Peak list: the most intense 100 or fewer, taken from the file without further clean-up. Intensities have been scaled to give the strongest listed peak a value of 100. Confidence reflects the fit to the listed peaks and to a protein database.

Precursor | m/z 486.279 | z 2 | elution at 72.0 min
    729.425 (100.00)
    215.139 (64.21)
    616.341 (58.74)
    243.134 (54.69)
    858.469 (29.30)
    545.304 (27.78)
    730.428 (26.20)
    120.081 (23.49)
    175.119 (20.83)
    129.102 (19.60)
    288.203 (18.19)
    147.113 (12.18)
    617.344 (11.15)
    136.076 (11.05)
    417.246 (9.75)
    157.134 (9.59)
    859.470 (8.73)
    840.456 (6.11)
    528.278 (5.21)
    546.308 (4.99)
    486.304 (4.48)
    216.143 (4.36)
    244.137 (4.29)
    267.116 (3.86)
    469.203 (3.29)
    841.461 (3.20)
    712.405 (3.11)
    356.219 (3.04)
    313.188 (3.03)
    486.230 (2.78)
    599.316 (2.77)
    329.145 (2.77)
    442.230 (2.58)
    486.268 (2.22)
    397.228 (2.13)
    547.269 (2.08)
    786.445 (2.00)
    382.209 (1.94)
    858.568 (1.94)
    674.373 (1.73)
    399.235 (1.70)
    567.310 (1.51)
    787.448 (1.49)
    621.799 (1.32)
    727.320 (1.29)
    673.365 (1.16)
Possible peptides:
1. LELAQELR (0.99)
Monoisotopic mass: 970.5447 Da
Backbone bonds with an ion: 7 of 7
Protein: Cullin-7 (CUL7, Q14999)
Location: 766-773
Protein's organism: Homo sapiens
Precursor neutral mass: 970.543 Da
Fragment annotation:
| m/z | ion |
|---|---|
| 175.119 | y1 |
| 215.139 | a2 |
| 216.143 | a2 isotope |
| 243.134 | b2 |
| 244.137 | b2 isotope |
| 288.203 | y2 |
| 313.188 | LAQ internal |
| 329.145 | AQE internal |
| 356.219 | b3 |
| 399.235 | y3-H2O |
| 417.246 | y3 |
| 442.230 | ELAQ internal |
| 528.278 | y4-NH3 |
| 545.304 | y4 |
| 546.308 | y4 isotope |
| 599.316 | y5-NH3 |
| 616.341 | y5 |
| 617.344 | y5 isotope |
| 712.405 | y6-NH3 |
| 729.425 | y6 |
| 730.428 | y6 isotope |
| 840.456 | y7-H2O |
| 841.461 | y7-H2O isotope |
| 858.469 | y7 |
| 859.470 | y7 isotope |

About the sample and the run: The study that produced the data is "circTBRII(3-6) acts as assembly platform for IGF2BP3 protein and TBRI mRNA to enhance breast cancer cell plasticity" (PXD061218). This sample is of Homo sapiens origin. Experimental condition: strain: MDA-MB-231; material: cell lysate; extract: RNA pull-down with biotinylated antisense probe, on-bead tryptic digest. Protein digestion was performed with trypsin. Acquired on Orbitrap Exploris 480 with HCD.